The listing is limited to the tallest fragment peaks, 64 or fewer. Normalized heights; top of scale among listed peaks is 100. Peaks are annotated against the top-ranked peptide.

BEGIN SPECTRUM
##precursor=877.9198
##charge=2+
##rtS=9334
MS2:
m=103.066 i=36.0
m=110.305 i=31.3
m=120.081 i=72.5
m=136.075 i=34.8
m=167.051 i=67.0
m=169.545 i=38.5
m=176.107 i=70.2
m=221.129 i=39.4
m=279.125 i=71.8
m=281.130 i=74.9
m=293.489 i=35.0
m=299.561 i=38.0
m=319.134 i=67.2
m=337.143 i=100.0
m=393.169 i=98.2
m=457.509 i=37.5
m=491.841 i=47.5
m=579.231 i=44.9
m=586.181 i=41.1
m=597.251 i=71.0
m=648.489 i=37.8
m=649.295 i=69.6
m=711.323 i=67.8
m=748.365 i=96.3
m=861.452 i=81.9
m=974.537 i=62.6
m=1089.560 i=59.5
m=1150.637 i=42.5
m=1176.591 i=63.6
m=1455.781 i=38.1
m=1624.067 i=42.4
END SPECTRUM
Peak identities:
m/z 649.295: y5
m/z 748.365: y6 +V
m/z 861.452: y7 +L
m/z 974.537: y8 +L
m/z 1089.560: y9 +D
m/z 1176.591: y10 +S
m/z 579.231: b6
m/z 221.129: a2
m/z 120.081: immonium F
Interpretation: FTGGDTSDLLVDEMVR
Confidence: high
Molecular formula: C74H119N19O28S | Theoretical neutral mass: 1753.8193 Da | Precursor error: +3.3 ppm | Matched intensity: 33% | Bond coverage: 6 of 15 | Source protein: PPIase cyclophilin-type domain-containing protein (LOC112293731, A0A2K1J9Z3) | Species: Physcomitrium patens | Measured neutral mass: 1753.825 Da

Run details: The sample was obtained from Physcomitrium patens. Sample details: material: protonema; treatment: high light; time: 1 h; mixed genotypes: wild type background (plastid roGFP2 sensor line) and gr1 knockout. Enzyme: trypsin. Instrument = Q Exactive; fragmentation = HCD.